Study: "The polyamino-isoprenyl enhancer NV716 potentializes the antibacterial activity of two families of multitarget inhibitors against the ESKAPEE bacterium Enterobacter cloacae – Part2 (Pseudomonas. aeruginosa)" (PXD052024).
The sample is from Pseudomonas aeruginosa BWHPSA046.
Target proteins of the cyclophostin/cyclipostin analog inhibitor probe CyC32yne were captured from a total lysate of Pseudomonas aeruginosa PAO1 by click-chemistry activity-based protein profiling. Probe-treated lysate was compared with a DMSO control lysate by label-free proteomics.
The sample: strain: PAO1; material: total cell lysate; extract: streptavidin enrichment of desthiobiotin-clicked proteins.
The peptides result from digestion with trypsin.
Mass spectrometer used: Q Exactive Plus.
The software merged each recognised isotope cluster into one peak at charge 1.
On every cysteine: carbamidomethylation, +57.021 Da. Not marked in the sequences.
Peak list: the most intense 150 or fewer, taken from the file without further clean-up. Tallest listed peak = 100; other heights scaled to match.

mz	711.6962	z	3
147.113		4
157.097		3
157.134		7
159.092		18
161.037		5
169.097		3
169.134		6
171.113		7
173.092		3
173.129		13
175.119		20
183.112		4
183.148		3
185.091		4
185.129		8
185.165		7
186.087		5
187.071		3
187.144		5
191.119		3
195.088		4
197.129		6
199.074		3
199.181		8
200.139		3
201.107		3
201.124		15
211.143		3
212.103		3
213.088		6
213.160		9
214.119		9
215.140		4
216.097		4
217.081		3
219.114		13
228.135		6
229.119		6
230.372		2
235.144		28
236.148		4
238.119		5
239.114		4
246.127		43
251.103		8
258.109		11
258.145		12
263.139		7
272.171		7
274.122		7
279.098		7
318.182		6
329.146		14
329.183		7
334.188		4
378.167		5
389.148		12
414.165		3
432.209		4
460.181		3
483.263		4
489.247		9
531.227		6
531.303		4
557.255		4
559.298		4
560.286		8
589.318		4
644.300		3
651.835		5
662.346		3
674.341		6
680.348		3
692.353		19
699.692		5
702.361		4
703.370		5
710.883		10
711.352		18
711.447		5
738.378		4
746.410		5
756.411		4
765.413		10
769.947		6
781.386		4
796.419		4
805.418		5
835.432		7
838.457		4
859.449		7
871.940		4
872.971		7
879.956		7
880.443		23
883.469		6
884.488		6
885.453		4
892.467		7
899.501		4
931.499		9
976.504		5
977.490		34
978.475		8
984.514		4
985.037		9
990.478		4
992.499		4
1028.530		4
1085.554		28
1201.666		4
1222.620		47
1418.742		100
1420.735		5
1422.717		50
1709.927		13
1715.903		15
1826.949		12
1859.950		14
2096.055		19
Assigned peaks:
- y1, 175.119
- y7, 899.501
- y8, 1028.530
- y9, 1085.554
- y10, 1222.620
- y12, 1418.742
- y16++, 872.971
- y17, 1859.950
- b2, 274.122
- b3, 389.148
- b4, 460.181
- b5, 531.227
- a2, 246.127
- internal-AAA, 214.119
- internal-DAA, 258.109
- internal-DAAA, 329.146
- internal-PVH, 334.188
Peptide: CLDAAAIPVHGEYTYAILR
Conf.: 0.99
Modified residues: only the fixed ones
Molecular formula: C96H149N25O28S
Precursor error: -2.7 ppm
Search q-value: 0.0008
Stretches of unproven order: C1-L2, A6-I7, P8-V9, Y13-L18